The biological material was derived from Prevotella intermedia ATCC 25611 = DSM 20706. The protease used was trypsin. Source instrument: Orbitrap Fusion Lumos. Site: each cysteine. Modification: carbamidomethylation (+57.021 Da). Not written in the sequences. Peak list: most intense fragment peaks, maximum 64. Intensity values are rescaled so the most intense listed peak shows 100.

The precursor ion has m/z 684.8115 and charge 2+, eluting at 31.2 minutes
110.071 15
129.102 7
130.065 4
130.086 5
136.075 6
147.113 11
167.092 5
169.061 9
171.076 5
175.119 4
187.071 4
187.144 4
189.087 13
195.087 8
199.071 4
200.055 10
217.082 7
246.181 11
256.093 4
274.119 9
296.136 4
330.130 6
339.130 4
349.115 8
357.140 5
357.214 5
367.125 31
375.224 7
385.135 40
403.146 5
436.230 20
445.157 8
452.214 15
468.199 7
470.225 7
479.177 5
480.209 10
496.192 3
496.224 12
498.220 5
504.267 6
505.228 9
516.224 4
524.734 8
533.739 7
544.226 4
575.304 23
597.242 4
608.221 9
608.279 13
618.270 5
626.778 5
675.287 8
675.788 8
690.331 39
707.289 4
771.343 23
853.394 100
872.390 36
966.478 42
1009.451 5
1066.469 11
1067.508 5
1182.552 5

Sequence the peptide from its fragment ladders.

Neutral mass 1367.608 Da (precursor m/z 684.8115, 2+).

y ladder (C-terminus first), start = water + proton (19.018):
y1 147.113: +128.095 = K
y2 246.181: +99.068 = V
y3 375.224: +129.043 = E
y4 504.267: +129.043 = E
y5 575.304: +71.037 = A
y6 690.331: +115.027 = D
y7 853.394: +163.063 = Y
y8 966.478: +113.084 = L/I
y10 1182.552: +216.074 = a gap consistent with D + T, or E + S
From the final y ion to the whole peptide (MH+): 186.06 = a gap consistent with W, or A + D, or E + G

Reading the b ions from the N-terminus, with a proton (1.007) as the start:
b ion 187.071: +186.064 = a gap consistent with W, or A + D, or E + G
b ion 403.146: +216.075 = a gap consistent with D + T, or E + S
b ion 516.224: +113.078 = L/I

These steps get as far as [186.064][216.075]LYDAEEVK, leaving the gaps open. L stands for leucine or isoleucine, which have the same mass.

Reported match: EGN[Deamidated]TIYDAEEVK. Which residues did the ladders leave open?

EG weighs 186.064, for the gap of 186.064.
N[Deamidated]T weighs 216.075, for the gap of 216.075.
Its calculated mass is 1367.609 Da, and the precursor gives 1367.608.

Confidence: confident, 99%
Identified fragments:
129.10	y(1)-H2O
130.09	y(1)-NH3
136.08	imm Y
147.11	y(1)
169.06	b(2)-H2O
187.07	b(2)
189.09	int. N[Deamidated]T-CO
199.07	int. N[Deamidated]T-H2O
217.08	int. N[Deamidated]T
246.18	y(2)
330.13	int. AEE
357.21	y(3)-H2O
375.22	y(3)
385.14	b(4)-H2O
403.15	b(4)
445.16	int. DAEE
479.18	int. YDAE
498.22	b(5)-H2O
504.27	y(4)
516.22	b(5)
575.30	y(5)
690.33	y(6)
853.39	y(7)
966.48	y(8)
1182.55	y(10)